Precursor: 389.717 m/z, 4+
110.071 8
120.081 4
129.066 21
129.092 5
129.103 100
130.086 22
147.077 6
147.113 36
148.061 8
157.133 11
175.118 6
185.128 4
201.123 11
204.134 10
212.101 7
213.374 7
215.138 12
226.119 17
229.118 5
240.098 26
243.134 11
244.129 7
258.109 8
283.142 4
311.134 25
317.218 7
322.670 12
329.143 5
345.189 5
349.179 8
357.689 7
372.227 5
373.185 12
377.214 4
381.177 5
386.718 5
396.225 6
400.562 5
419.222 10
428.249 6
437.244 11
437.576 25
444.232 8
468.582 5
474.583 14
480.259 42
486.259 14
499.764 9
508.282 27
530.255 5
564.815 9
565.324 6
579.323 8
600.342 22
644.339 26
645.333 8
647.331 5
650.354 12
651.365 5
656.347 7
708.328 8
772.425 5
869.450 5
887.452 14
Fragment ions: 147.11: y1, 419.22: y4, 644.34: y6, 322.67: y6²⁺, 772.43: y7, 386.72: y7²⁺, 887.45: y8, 444.23: y8²⁺, 508.28: y9²⁺, 564.82: y10²⁺, 600.34: y11²⁺, 400.56: y11³⁺, 486.26: y13³⁺, 229.12: b2, 129.10: y1-H2O, 130.09: y1-NH3, 244.13: y2-NH3, 530.26: y5-NH3, 869.45: y8-H2O, 499.76: y9-NH3²⁺, 201.12: a2, 311.13: internal EQA-H2O, 329.14: internal EQA, 372.23: internal KDK, 428.25: internal AIKD
Plausible peptides:
- VEQAIKDKPQTGNK, 0.99
Intensity explained: 51%
Bond coverage: 10 of 13
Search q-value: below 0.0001
Precursor neutral mass: 1554.839 Da

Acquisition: The sample under study is from Maribacter sp. MAR_2009_72. Sample conditions: strain: MAR_2009_72 (DSM 29384); material: cells; medium: HaHa_100V with 0.3 g/L casamino acids; treatment: galactose; dose: 2 g/L; time: harvest at OD600 0.25. The sample was digested using trypsin. The spectra come from Q Exactive HF, and fragmentation was by HCD.